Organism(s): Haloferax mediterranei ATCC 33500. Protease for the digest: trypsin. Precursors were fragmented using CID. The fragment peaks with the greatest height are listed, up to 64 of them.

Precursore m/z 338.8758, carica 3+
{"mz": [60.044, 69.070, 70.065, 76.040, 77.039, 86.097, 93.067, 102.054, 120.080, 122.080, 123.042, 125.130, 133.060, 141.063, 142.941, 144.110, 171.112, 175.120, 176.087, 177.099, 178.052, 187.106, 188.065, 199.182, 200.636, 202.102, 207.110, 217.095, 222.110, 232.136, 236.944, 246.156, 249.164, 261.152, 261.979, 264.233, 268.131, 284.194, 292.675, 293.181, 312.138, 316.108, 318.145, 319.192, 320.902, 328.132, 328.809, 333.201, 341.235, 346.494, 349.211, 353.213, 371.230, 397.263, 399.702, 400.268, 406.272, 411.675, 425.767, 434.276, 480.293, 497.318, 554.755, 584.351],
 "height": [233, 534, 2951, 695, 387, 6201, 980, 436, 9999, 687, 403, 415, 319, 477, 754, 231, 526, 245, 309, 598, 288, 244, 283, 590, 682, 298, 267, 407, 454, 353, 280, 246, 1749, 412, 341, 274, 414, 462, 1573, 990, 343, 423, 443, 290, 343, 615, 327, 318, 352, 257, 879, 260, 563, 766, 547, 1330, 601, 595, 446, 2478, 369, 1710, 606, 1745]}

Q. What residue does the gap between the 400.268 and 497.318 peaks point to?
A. A gap of 97.050 fits proline (P), residue mass 97.053.

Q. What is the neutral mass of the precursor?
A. 1013.606 Da. Working: subtract the proton mass 1.00728 from the m/z, then multiply by 3.

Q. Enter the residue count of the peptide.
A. 9 residues in total.

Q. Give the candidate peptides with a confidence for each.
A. FGLLSPPKR
Confidence: 99%

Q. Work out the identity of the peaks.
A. 60.044 imm(S) | 70.065 imm(P) | 86.097 imm(L/I) | 120.080 imm(F) | 171.112 internal GL | 175.120 y_1 | 177.099 a_2 | 200.636 y_3^2 | 249.164 y_4^2 | 284.194 internal GLL | 292.675 y_5^2 | 333.201 prec-NH3^3 | 371.230 internal GLLS | 400.268 y_3 | 425.767 y_8-NH3^2 | 434.276 y_8^2 | 480.293 y_4-NH3 | 497.318 y_4 | 584.351 y_5

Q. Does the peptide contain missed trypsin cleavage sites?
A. It contains 1, located after K8.

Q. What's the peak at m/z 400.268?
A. Ion: y_3. m/z: 400.268. Corresponds to the last 3 residues (PKR), charge 1+.

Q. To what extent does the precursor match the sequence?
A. The m/z calculates to 338.8747, so the error is +3.3 ppm.

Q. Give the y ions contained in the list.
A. y1, y3, y4, y5 and y8.